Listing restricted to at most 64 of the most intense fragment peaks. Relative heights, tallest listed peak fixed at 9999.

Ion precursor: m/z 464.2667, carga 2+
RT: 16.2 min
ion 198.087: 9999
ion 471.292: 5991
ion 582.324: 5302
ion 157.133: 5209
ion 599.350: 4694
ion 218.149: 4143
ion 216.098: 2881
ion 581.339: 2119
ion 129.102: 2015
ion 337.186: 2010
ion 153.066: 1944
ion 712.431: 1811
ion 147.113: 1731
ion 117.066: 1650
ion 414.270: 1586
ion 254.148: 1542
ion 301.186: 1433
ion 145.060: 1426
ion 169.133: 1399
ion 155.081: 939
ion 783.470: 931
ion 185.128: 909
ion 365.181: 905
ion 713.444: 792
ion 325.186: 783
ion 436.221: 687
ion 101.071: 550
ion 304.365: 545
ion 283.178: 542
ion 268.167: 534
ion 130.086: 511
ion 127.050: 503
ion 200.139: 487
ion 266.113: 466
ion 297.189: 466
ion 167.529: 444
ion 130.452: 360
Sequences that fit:
* GSAIQGPVAK, 99%
Modified residues: none | Theoretical neutral mass: 926.5185 Da | Mass error: +0.3 ppm | Matched intensity: 80% | Precursor neutral mass: 926.519 Da
Peak labels:
mz,ion
198.087,b(3)-H2O
471.292,y(5)
582.324,y(6)-NH3
157.133,AI-CO internal
599.350,y(6)
218.149,y(2)
216.098,b(3)
129.102,y(1)-H2O
712.431,y(7)
147.113,y(1)
117.066,a(2)
414.270,y(4)
254.148,GPV internal
145.060,b(2)
155.081,GP internal
783.470,y(8)
185.128,AI internal
325.186,GPVA internal
101.071,immonium Q
268.167,PVA internal
130.086,y(1)-NH3
127.050,b(2)-H2O
200.139,y(2)-H2O

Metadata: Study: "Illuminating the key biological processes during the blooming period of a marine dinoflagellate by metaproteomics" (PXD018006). Origin (species): Prorocentrum donghaiense. Trypsin digestion, Strata-X C18 desalting, high-pH reversed-phase fractionation into 10 fractions, each analysed twice by nano-LC-MS/MS on a Q Exactive HF, data-dependent top-30 acquisition, label-free. Proteins were proteolysed with trypsin. MS2 spectra: HCD, acquired on Q Exactive HF.